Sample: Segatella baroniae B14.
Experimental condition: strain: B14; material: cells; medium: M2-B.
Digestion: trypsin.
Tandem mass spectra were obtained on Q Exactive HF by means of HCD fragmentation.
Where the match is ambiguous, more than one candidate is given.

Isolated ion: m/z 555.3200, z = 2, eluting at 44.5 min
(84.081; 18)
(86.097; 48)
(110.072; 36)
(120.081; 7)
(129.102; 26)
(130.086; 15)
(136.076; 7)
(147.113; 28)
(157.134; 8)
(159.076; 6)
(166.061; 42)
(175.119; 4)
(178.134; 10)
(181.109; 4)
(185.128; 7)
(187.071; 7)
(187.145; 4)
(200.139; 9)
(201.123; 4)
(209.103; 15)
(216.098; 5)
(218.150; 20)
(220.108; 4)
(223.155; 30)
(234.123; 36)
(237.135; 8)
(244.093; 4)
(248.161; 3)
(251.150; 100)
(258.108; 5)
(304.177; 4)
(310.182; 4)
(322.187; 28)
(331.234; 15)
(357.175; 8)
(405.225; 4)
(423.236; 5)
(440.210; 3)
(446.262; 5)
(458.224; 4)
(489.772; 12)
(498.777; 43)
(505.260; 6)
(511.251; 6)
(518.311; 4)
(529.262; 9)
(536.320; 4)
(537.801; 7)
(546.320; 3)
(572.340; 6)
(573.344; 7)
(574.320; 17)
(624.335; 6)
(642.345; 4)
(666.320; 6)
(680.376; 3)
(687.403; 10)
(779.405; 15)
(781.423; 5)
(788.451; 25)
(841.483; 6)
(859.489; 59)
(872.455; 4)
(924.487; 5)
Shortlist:
  LHATLGADIAK, 0.99
Modifications: none
Chemical formula: C49H84N14O15
Precursor error: +1.3 ppm
Matched intensity: 75%
Bonds covered: 9 of 10
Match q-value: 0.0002
Organism: Segatella baroniae
Precursor neutral mass: 1108.625 Da
Interpreted peaks:
(84.081; 18) immonium K-NH3
(86.097; 48) immonium L/I
(110.072; 36) immonium H
(120.081; 7) none
(129.102; 26) y1-H2O
(130.086; 15) y1-NH3
(136.076; 7) none
(147.113; 28) y1
(157.134; 8) internal IA-CO
(159.076; 6) internal AD-CO
(166.061; 42) none
(175.119; 4) none
(178.134; 10) none
(181.109; 4) internal HA-CO
(185.128; 7) internal IA
(187.071; 7) internal AD
(187.145; 4) none
(200.139; 9) y2-H2O
(201.123; 4) y2-NH3
(209.103; 15) internal HA
(216.098; 5) none
(218.150; 20) y2
(220.108; 4) none
(223.155; 30) a2
(234.123; 36) none
(237.135; 8) none
(244.093; 4) internal GAD
(248.161; 3) none
(251.150; 100) b2
(258.108; 5) none
(304.177; 4) b3-H2O
(310.182; 4) none
(322.187; 28) b3
(331.234; 15) y3
(357.175; 8) internal LGAD
(405.225; 4) b4-H2O
(423.236; 5) b4
(440.210; 3) none
(446.262; 5) y4
(458.224; 4) none
(489.772; 12) y10-H2O^2
(498.777; 43) y10^2
(505.260; 6) none
(511.251; 6) none
(518.311; 4) b5-H2O
(529.262; 9) none
(536.320; 4) b5
(537.801; 7) none
(546.320; 3) prec-H2O^2
(572.340; 6) none
(573.344; 7) none
(574.320; 17) y6
(624.335; 6) none
(642.345; 4) none
(666.320; 6) none
(680.376; 3) none
(687.403; 10) y7
(779.405; 15) b8
(781.423; 5) none
(788.451; 25) y8
(841.483; 6) y9-H2O
(859.489; 59) y9
(872.455; 4) none
(924.487; 5) none